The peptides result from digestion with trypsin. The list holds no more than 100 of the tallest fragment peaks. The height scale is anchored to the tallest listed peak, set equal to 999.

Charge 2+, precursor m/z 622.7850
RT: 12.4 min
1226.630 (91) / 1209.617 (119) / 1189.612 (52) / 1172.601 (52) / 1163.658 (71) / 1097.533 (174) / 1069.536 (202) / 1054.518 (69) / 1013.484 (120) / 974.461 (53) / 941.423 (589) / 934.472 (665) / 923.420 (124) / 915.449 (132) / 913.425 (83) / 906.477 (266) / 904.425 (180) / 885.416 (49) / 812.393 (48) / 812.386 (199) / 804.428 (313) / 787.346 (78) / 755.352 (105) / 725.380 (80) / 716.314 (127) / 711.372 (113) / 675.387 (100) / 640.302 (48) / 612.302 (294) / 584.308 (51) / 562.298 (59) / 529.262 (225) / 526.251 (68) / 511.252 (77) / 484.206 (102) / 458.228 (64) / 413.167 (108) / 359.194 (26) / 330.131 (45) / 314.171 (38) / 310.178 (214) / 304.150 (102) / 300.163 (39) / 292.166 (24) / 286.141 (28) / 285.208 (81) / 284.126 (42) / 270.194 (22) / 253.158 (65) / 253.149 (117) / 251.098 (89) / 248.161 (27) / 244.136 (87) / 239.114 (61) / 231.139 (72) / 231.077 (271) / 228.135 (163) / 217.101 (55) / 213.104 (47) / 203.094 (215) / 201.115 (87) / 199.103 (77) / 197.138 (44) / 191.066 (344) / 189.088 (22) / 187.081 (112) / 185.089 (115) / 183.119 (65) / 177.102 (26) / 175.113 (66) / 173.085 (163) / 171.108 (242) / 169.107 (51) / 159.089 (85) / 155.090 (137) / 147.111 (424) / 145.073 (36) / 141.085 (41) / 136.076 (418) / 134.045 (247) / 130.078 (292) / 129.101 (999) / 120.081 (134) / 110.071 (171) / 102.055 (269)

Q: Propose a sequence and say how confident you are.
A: DDVKAPEGELGD, 99%

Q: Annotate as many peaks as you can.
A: 102.055 is Imm-E, 134.045 is y1, 191.066 is y2, 284.126 is int. PEG, 286.141 is y3-H2O, 304.150 is y3, 330.131 is b3, 413.167 is int. PEGE, 458.228 is b4, 511.252 is b5-H2O, 526.251 is int. PEGEL, 529.262 is b5, 716.314 is y7, 755.352 is b7, 787.346 is y8, 812.386 is b8, 913.425 is a9, 915.449 is y9, 923.420 is b9-H2O, 941.423 is b9, 1054.518 is b10